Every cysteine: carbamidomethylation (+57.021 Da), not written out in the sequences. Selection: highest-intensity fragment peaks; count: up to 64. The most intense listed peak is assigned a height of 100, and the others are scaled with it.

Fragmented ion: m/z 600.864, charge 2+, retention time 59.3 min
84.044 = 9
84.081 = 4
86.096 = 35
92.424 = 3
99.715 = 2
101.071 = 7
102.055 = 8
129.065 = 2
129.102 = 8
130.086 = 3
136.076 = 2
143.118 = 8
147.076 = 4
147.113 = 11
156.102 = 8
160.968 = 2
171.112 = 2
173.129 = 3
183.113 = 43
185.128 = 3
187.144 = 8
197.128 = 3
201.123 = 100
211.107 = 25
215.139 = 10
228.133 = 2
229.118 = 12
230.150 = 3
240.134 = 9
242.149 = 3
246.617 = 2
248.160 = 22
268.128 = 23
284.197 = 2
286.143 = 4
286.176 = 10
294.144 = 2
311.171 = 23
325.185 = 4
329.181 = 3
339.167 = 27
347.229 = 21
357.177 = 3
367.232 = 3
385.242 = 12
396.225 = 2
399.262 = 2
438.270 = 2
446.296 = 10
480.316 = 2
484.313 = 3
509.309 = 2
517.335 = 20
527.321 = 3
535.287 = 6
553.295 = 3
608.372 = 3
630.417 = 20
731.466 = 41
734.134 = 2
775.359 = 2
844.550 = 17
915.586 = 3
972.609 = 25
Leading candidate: EVGALTIAVVTK
Match confidence: secure, 99%
Mods: none
Intensity explained: 80%
Bonds covered: 10 of 11
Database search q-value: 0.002
Source protein: Cell division protein FtsZ (ftsZ, A0A1Q2RL55)
Organism: Helicobacter pylori
Neutral mass: 1199.713 Da
Fragment assignments:
201.123  a2
731.466  y7
86.096  imm. L/I
339.167  b4-H2O
211.107  b2-H2O
972.609  y10
268.128  b3-H2O
248.160  y2
347.229  y3
630.417  y6
517.335  y5
844.550  y8
229.118  b2
385.242  int TIAV
147.113  y1
215.139  int LT
446.296  y4
286.176  int ALT
84.044  imm. E-H2O
102.055  a1
129.102  y1-H2O
187.144  int LT-CO
143.118  int AV-CO
101.071  int GA-CO
286.143  b3
84.081  imm. K-NH3
553.295  b6-H2O
197.128  int LT-H2O
242.149  int GAL
329.181  a4
185.128  int AL
230.150  y2-H2O
130.086  y1-NH3
915.586  y9
357.177  b4
399.262  int ALTI
284.197  int IAV
228.133  int VGA
129.065  int GA
171.112  int AV

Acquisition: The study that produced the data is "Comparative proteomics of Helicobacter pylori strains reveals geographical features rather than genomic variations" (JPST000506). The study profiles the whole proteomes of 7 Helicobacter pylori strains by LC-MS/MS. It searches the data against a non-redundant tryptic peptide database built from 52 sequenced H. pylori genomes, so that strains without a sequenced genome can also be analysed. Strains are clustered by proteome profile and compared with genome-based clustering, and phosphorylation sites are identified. The sample: organism: Helicobacter pylori. Proteins were digested with trypsin.